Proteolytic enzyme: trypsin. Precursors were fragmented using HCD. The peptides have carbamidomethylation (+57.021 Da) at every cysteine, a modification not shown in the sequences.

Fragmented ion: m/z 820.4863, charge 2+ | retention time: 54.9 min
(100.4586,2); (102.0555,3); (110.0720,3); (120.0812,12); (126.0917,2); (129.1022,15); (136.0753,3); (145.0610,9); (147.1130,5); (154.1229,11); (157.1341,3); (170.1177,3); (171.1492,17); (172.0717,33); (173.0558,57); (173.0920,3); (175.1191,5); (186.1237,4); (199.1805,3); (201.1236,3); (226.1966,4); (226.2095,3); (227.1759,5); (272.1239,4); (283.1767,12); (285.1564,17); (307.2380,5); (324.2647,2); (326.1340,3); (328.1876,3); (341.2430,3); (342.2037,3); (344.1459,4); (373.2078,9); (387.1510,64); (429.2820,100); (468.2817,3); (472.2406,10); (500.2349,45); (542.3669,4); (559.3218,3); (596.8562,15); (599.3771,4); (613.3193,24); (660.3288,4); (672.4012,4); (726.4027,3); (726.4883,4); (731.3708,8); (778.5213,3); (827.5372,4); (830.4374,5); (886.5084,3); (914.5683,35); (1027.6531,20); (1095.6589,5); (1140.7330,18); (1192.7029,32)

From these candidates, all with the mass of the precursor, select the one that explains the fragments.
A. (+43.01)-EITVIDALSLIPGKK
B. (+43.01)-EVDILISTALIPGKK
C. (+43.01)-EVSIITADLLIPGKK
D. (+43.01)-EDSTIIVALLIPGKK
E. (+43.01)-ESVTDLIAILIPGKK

(B)
Count of matched b and y ions: 4 for A, 14 for B, 6 for C, 4 for D and 4 for E.

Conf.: 90%
Peak labels: 147.11 [y1 +K], 429.28 [y4 +PGK], 542.37 [y5 +I], 726.49 [y7 +AL], 827.54 [y8 +T], 914.57 [y9 +S], 1027.65 [y10 +I], 1140.73 [y11 +L], 173.06 [b1 +(+43.01)-E], 272.12 [b2 +V], 387.15 [b3 +D], 500.23 [b4 +I], 613.32 [b5 +L], 726.40 [b6 +I], 129.10 [y1-H2O], 145.06 [a1], 472.24 [a4], 173.09 [TA internal], 186.12 [GK internal], 199.18 [IL-CO internal], 201.12 [IS internal], 227.18 [IL internal], 283.18 [PGK internal], 328.19 [VDI internal], 342.20 [DIL internal], 373.21 [ISTA internal], 102.06 [Imm-E]